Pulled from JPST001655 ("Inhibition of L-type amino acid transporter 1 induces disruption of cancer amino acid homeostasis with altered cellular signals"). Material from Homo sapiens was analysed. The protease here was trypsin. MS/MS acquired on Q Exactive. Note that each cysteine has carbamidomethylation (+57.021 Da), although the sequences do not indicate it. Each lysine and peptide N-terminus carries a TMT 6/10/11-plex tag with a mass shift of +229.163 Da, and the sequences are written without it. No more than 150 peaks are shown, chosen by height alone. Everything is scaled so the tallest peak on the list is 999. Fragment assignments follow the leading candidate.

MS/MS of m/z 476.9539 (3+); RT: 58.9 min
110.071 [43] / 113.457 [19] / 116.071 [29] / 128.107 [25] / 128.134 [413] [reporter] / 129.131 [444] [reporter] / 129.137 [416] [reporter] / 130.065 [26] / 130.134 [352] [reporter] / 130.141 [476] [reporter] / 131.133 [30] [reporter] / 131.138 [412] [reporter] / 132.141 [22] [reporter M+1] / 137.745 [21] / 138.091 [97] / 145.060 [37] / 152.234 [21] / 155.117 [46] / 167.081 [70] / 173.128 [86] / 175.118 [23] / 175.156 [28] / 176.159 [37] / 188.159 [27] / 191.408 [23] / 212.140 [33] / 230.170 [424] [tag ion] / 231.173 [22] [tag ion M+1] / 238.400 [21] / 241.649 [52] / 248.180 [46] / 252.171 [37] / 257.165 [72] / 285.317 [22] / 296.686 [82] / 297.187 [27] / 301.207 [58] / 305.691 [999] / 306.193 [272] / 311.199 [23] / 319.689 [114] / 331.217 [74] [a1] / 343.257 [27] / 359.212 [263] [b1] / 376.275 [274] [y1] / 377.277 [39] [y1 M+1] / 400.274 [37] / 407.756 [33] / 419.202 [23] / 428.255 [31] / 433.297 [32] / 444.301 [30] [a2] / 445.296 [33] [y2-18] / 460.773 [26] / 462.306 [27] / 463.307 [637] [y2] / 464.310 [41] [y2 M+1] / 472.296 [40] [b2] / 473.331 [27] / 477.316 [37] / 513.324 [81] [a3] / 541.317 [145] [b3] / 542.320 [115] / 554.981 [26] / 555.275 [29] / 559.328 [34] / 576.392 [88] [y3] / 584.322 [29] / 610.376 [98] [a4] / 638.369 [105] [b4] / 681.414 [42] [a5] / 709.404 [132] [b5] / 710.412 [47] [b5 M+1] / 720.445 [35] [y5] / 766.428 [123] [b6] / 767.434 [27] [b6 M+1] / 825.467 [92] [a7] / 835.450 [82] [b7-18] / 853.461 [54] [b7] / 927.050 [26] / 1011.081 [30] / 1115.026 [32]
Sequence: ELS[Dehydrated]PAGSISK, 0.70